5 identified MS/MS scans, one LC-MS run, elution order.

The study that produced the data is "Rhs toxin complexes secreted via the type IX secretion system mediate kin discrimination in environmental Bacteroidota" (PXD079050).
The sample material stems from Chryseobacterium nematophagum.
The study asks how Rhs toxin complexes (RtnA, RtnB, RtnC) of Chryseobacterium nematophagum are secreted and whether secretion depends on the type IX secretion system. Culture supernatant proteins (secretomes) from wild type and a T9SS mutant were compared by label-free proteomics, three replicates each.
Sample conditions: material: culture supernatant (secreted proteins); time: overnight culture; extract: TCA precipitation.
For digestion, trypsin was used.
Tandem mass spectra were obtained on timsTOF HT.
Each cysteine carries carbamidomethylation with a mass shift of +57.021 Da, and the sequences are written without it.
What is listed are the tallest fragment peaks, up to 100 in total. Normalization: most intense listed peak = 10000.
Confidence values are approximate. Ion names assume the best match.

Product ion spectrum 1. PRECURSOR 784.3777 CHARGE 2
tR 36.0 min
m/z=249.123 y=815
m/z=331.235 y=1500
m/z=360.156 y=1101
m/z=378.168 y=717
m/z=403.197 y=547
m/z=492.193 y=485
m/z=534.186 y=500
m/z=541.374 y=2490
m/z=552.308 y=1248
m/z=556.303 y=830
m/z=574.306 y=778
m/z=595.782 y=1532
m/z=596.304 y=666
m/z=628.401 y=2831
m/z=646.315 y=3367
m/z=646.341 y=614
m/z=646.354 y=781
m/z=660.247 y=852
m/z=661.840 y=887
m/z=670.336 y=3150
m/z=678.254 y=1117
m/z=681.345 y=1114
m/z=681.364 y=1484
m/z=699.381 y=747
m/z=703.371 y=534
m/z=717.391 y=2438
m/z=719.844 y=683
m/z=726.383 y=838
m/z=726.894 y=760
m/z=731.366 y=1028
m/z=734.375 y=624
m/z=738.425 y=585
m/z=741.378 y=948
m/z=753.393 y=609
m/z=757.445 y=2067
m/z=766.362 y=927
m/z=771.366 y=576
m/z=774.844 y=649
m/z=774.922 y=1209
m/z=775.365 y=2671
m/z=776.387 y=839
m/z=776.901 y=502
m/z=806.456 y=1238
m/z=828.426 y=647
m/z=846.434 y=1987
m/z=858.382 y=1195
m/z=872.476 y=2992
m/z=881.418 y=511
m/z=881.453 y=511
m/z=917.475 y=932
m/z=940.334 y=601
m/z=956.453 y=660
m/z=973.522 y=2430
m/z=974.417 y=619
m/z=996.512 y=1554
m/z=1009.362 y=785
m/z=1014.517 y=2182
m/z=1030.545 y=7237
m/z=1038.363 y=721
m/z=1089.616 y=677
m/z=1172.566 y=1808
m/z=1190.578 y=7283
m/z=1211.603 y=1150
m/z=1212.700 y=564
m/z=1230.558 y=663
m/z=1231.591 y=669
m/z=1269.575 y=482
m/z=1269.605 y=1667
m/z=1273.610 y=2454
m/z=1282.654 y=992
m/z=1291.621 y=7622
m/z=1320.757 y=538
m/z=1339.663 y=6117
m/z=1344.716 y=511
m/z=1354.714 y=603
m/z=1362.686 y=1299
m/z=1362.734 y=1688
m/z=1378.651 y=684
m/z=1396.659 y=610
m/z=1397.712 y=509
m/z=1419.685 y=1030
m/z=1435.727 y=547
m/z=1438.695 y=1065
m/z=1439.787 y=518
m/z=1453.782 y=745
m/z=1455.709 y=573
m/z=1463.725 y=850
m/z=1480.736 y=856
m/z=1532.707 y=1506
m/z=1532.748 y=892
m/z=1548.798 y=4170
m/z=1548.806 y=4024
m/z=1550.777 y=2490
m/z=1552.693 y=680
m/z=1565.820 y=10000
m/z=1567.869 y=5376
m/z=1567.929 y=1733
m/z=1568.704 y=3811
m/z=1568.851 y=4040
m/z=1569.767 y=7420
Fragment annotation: 331.235 = y3+ +AIK, 541.374 = y5+ +PI, 628.401 = y6+ +S, 757.445 = y7+ +E, 872.476 = y8+ +D, 973.522 = y9+ +T, 1030.545 = y10+ +G, 1190.578 = y11+ +C, 595.782 = y11++, 1291.621 = y12+ +T, 646.315 = y12++, 1438.695 = y13+ +F, 719.844 = y13++, 378.168 = b3+ +EFT, 940.334 = b8+, 1172.566 = y11-H2O+, 1273.610 = y12-H2O+, 360.156 = b3-H2O+, 678.254 = b6-H2O+, 1009.362 = b9-H2O+, 249.123 = a2+, 775.365 = precursor-H2O++
Peptide call: EFTCGTDESPIAIK
Posterior probability: 99%
Molecular formula: C67H106N16O25S | Backbone bonds with an ion: 10 of 13 | Taxon: Chryseobacterium nematophagum | Stretches of unproven order: P10-I11, A12-K14

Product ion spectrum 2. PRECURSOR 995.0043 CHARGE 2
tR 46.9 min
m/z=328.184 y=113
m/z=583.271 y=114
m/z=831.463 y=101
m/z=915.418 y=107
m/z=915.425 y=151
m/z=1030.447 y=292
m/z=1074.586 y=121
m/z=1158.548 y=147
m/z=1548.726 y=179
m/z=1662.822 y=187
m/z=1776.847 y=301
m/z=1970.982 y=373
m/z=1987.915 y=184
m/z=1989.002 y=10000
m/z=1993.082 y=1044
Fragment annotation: 583.271 = y5+, 915.418 = y8+ +FGQ, 1030.447 = y9+ +D, 1158.548 = y10+ +K, 1548.726 = y13+ +YNL, 1776.847 = y15+ +DL, 328.184 = b3+ +VID, 831.463 = b7+, 1074.586 = b9+ +KD, 1989.002 = precursor+
Peptide call: VIDLYNLKDFGQYADSK
Posterior probability: 90%
Molecular formula: C91H137N21O29 | Backbone bonds with an ion: 7 of 16 | Stretches of unproven order: V1-I2, Y5-L7, F10-Q12, Y13-K17

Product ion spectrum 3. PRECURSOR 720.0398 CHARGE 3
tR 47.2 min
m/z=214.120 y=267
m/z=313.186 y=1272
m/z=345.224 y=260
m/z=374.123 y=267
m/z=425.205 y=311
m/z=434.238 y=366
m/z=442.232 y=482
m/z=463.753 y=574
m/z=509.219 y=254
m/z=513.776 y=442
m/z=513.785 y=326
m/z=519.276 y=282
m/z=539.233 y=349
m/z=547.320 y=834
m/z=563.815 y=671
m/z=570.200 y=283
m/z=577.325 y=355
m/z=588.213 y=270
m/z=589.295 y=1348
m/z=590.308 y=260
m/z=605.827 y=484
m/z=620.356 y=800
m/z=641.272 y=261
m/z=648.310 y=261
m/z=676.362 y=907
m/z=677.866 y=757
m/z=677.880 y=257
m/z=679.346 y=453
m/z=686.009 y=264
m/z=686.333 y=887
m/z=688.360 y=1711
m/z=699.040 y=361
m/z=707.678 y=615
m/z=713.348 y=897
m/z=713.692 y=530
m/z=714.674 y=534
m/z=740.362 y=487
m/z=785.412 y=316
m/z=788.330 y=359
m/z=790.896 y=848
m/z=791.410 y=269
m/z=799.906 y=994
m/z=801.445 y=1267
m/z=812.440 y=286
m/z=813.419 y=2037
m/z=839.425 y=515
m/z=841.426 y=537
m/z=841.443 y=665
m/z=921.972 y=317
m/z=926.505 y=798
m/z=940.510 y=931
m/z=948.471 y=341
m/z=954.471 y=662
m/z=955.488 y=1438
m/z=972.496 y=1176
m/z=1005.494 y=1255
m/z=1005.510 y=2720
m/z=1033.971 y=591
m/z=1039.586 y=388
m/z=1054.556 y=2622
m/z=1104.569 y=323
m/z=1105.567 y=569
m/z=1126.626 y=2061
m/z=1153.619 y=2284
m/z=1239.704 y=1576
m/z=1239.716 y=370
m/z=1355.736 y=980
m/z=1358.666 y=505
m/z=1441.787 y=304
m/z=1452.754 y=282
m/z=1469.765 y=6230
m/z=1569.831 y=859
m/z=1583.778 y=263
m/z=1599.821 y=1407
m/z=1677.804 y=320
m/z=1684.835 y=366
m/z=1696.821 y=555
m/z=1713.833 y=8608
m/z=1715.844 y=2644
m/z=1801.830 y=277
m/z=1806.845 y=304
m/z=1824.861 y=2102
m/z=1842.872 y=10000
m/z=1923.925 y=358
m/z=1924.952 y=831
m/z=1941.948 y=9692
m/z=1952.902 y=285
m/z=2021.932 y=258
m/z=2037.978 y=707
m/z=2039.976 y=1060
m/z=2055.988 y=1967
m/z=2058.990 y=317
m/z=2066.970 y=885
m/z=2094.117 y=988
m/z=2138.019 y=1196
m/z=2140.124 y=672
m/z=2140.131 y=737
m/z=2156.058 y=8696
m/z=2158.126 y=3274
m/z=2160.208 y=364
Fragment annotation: 345.224 = y3+ +AVR, 589.295 = y5+ +DE, 688.360 = y6+ +V, 801.445 = y7+ +L, 948.471 = y8+ +M[Oxidation], 1005.510 = y9+ +G, 1104.569 = y10+ +V, 313.186 = b3+ +SKP, 841.443 = b8+, 955.488 = b9+ +N, 1054.556 = b10+ +V, 1153.619 = b11+ +V, 577.325 = b11++, 605.827 = b12++ +G, 679.346 = b13++ +M[Oxidation], 1569.831 = b15+ +LV, 785.412 = b15++, 1684.835 = b16+ +D, 1469.765 = y14-H2O+, 1924.952 = y18-H2O+, 519.276 = b10-NH3++, 1452.754 = b14-H2O+, 2158.126 = precursor+
Peptide call: SKPKDDAVNVVGM[Oxidation]LVDEAVR
Posterior probability: 99%
Molecular formula: C91H156N26O32S | Backbone bonds with an ion: 11 of 19 | Stretches of unproven order: S1-P3, K4-V8, A18-R20

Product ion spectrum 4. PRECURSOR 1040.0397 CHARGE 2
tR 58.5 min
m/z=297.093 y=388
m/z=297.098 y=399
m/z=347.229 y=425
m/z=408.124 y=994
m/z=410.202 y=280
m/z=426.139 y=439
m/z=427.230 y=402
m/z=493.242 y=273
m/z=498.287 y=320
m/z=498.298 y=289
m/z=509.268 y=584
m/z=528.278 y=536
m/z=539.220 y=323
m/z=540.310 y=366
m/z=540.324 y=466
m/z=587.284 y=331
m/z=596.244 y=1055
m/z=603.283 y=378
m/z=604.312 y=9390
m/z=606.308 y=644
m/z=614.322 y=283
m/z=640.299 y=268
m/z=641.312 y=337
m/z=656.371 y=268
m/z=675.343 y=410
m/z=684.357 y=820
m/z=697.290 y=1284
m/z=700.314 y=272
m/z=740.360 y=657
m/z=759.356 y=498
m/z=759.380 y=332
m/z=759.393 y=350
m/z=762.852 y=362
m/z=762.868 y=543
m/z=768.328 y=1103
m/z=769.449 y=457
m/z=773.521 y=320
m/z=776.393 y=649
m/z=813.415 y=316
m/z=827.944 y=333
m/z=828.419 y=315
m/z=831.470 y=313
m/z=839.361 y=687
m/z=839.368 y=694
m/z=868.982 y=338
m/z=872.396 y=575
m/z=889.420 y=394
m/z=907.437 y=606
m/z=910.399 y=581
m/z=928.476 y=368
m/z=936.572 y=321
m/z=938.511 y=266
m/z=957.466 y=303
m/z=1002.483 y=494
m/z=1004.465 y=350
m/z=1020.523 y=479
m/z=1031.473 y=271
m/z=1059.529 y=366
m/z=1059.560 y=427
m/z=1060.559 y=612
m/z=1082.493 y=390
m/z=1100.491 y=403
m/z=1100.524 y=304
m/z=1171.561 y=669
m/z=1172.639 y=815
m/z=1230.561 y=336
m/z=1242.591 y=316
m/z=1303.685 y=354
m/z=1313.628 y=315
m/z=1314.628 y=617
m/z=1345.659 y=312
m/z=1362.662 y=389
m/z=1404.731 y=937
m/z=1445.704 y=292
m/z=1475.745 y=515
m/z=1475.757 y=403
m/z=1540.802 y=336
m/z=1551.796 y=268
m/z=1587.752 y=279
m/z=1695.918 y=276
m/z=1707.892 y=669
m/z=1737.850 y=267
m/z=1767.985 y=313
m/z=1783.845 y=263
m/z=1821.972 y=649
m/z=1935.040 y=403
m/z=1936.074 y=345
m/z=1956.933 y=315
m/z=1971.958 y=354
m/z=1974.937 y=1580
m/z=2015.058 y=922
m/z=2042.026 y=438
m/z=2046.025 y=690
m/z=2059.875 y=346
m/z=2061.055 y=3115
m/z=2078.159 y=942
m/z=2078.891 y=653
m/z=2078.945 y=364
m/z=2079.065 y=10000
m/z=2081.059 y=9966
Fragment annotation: 604.312 = y5+, 1059.560 = y9+, 1172.639 = y10+ +I, 1303.685 = y11+ +M, 1404.731 = y12+ +T, 1551.796 = y13+ +F, 427.230 = b4+, 528.278 = b5+ +T, 675.343 = b6+ +F, 776.393 = b7+ +T, 907.437 = b8+ +M, 1020.523 = b9+ +I, 1362.662 = b12+ +NDL, 1475.757 = b13+ +I, 587.284 = y5-NH3+, 928.476 = y8-NH3+, 410.202 = b4-NH3+, 759.356 = b7-NH3+, 889.420 = b8-H2O+, 1345.659 = b12-NH3+, 2079.065 = precursor+
Peptide call: QGLQTFTMINDLIPNM[Oxidation]VK
Posterior probability: 90%
Molecular formula: C91H151N23O28S2 | Backbone bonds with an ion: 8 of 17 | Stretches of unproven order: Q1-Q4, N10-L12, P14-K18

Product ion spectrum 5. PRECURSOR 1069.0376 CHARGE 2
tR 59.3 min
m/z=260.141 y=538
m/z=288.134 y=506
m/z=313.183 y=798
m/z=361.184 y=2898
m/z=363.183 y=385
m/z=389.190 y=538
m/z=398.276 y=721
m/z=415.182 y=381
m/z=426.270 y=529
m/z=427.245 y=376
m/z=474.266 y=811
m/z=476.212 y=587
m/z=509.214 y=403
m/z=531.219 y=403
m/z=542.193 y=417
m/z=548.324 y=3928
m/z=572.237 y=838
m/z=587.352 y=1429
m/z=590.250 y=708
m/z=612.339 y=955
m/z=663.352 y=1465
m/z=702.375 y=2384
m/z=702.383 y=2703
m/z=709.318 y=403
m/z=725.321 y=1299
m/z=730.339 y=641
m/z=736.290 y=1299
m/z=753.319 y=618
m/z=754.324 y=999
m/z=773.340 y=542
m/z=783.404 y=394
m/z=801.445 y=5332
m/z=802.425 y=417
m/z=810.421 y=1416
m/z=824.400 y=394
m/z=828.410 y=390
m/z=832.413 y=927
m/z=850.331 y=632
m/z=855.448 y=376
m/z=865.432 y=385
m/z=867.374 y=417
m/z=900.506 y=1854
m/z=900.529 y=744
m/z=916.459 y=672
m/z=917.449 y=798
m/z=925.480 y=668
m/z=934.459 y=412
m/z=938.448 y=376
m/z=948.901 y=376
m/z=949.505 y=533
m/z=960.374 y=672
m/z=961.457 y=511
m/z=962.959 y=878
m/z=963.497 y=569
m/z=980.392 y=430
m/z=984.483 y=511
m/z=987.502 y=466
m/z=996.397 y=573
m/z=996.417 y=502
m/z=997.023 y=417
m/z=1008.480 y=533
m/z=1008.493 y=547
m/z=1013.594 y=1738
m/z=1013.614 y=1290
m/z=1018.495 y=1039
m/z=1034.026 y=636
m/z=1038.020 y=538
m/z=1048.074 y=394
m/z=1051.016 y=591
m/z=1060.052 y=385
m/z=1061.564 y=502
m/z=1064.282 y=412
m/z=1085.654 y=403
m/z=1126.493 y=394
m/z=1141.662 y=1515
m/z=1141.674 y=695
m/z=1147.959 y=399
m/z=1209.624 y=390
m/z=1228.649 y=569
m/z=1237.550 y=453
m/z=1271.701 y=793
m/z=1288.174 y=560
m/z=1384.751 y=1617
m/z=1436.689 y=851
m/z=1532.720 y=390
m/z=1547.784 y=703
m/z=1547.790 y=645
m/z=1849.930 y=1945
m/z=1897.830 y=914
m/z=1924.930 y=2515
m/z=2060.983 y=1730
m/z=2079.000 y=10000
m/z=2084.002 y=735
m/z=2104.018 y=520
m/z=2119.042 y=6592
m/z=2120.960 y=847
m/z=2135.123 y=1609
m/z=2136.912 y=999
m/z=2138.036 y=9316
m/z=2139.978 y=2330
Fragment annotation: 361.184 = y3+ +DAR, 474.266 = y4+ +I, 587.352 = y5+ +L, 702.375 = y6+ +D, 801.445 = y7+ +V, 900.506 = y8+ +V, 1013.594 = y9+ +L, 1141.662 = y11+ +GA, 1384.751 = y13+ +NE, 1547.790 = y14+ +Y, 1849.930 = y17+ +TSN, 925.480 = y17++, 1018.495 = y18++ +W, 288.134 = b2+ +TW, 389.190 = b3+ +T, 476.212 = b4+ +S, 590.250 = b5+ +N, 753.319 = b6+ +Y, 867.374 = b7+ +N, 996.397 = b8+ +E, 1237.550 = b11+ +GAL, 916.459 = y17-H2O++, 572.237 = b5-H2O+, 736.290 = b6-NH3+, 850.331 = b7-NH3+, 1532.720 = b14-H2O+, 260.141 = a2+, 725.321 = a6+
Peptide call: TWTSNYNEGALVVDLIDAR
Posterior probability: 99%
Molecular formula: C94H145N25O32 | Backbone bonds with an ion: 15 of 18 | Taxon: Chryseobacterium nematophagum | Stretches of unproven order: G9-A10, D17-R19